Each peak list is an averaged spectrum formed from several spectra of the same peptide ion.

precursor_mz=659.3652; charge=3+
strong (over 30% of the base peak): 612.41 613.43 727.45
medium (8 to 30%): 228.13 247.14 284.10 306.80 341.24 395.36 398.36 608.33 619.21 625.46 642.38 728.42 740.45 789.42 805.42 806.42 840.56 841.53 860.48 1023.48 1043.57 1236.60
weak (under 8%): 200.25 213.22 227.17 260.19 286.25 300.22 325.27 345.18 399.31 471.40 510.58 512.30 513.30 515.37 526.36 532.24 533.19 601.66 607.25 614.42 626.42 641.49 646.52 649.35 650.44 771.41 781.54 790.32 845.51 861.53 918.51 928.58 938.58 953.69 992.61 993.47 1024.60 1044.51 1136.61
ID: NLLGQVDPGELLDPQVIR
Confidence in the match: 0.99
Lower-ranked matches: -
Modified residues: none; Formula: C87H146N24O28; Monoisotopic mass: 1975.0738 Da; Matched intensity: 53%; Bonds covered: 10 of 17; Residues the ladder does not order: N1-L2, V6-D7, P8-E10, Q15-R18
Interpreted peaks: 200.25 a2, 228.13 b2, 306.80 y5^2, 341.24 b3, 398.36 b4, 512.30 b10^2, 515.37 y4, 526.36 b5, 608.33 b6-17, 612.41 y5, 613.43 y5 isotope, 619.21 y11^2, 625.46 b6 or b12^2, 727.45 y6, 728.42 y6 isotope, 740.45 b7, 840.56 y7, 953.69 y8, 1023.48 b10, 1024.60 b10 isotope, 1136.61 b11, 1236.60 y11

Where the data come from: Sample species: Escherichia coli. Fragmentation technique: HCD. Fragment tolerance: 0.5 m/z.